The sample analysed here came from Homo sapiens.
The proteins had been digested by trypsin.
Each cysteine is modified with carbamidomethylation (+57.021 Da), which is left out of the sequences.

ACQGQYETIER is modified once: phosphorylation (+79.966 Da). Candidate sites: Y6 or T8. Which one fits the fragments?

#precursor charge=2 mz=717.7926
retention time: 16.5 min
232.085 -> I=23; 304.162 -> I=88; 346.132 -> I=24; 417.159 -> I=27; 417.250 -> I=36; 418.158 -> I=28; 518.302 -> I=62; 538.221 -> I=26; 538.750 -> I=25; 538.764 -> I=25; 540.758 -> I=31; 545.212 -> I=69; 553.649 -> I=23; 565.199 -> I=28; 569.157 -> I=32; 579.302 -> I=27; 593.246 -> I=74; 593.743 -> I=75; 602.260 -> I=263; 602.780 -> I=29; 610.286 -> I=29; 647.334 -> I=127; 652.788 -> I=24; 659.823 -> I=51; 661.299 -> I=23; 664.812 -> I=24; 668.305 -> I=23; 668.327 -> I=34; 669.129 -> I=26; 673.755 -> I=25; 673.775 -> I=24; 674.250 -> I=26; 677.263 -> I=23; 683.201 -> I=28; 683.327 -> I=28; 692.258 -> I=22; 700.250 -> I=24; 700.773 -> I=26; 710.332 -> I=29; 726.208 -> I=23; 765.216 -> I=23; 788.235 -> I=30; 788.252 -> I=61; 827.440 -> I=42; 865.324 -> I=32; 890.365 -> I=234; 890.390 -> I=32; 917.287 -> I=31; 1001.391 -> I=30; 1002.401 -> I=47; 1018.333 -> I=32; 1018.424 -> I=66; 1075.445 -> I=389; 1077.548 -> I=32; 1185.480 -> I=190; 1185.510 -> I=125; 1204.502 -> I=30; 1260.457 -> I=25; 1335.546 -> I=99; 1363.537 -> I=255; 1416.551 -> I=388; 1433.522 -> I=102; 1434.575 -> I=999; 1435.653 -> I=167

It is on Y6, making the peptide ACQGQY[Phospho]ETIER. Take y4 at 518.302, y5 at 647.334 and b7 at 917.287: this evidence fits Y6 and not T8.

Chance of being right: 99%
Ions assigned:
304.162: y2
417.159: b4
417.250: y3
518.302: y4
538.221: y8^2
545.212: b5
593.246: y9-H2O^2
593.743: y9-NH3^2
602.260: y9^2
647.334: y5
673.755: y10-NH3^2
788.235: b6
890.365: y6
917.287: b7
1001.391: y7-NH3
1018.333: b8
1018.424: y7
1075.445: y8
1185.480: y9-H2O
1260.457: b10
1363.537: y10
1434.575: precursor